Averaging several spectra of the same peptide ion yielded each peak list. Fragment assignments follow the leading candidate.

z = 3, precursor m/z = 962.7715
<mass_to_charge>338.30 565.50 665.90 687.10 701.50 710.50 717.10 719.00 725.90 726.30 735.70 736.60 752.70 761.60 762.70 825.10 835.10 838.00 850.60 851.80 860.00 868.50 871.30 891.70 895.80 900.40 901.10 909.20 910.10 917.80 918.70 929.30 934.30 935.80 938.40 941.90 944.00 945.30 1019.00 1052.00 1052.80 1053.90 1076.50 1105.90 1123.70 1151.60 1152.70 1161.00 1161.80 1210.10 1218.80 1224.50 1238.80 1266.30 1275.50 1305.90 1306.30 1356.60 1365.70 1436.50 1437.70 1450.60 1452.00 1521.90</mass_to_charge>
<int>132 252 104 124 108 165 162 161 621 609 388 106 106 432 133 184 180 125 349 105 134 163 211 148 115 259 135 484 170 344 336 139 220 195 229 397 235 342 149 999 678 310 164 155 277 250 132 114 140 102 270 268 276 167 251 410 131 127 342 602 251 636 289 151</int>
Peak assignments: y2 at 338.30; y4 at 565.50; y6 at 735.70; y7 at 850.60; y10 at 1151.60; y11 at 1238.80; y13++ at 725.90; y14 at 1521.90; y14++ at 761.60; y15++ at 835.10; y16++ at 891.70; y21++ at 1123.70; y23++ at 1224.50; y24++ at 1305.90; b12 at 1365.70; b13++ at 719.00; b15++ at 825.10; b16++ at 868.50; b19++ at 1019.00; b20++ at 1076.50; b22++ at 1161.80; b24++ at 1275.50; y14-H2O++ at 752.70; b17-H2O++ at 909.20; b24-H2O++ at 1266.30; b11 or b23++ at 1218.80; y6 M+1 at 736.60; y10 M+1 at 1152.70
Assignment: FEYSNGHVGNLM[+15.9949]APDSVSDDGLNIYR, very strong, 99%
Modifications: oxidation on M12
Share of listed intensity explained: 42%
Cleavages seen: 13 of 25
Source protein: Vitellogenin-1 (VTG1, P87498)
Residues whose order the peaks leave open: F1-E2, S4-N5, G6-N10, P14-D15, V17-D19, G21-L22, N23-I24, Y25-R26

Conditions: Sample organism: Gallus gallus. The data were collected using CID fragmentation. Low-resolution MS/MS; allow 0.5 m/z on fragment masses.